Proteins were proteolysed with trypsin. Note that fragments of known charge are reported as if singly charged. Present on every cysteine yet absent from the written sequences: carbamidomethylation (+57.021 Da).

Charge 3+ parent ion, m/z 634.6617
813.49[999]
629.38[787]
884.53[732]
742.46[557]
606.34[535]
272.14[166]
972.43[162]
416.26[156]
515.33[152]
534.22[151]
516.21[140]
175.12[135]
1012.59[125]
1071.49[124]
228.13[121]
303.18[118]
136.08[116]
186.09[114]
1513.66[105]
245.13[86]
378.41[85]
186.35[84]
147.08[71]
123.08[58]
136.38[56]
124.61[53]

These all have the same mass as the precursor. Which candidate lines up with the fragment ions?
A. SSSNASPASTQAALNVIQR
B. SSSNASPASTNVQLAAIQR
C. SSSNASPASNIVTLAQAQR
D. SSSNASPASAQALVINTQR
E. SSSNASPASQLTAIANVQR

SSSNASPASTQAALNVIQR, listed as A. Looking at matched b and y ions, we get 10 for A, 5 for B, 3 for C, 3 for D and 3 for E.

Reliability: near certain
Fragment assignments: y1 +R = 175.12, y2 +Q = 303.18, y3 +I = 416.26, y4 +V = 515.33, y5 +N = 629.38, y6 +L = 742.46, y7 +A = 813.49, y8 +A = 884.53, y9 +Q = 1012.59, b6 = 534.22, b6-H2O = 516.21, a2 = 147.08, int. NA = 186.09, int. LN = 228.13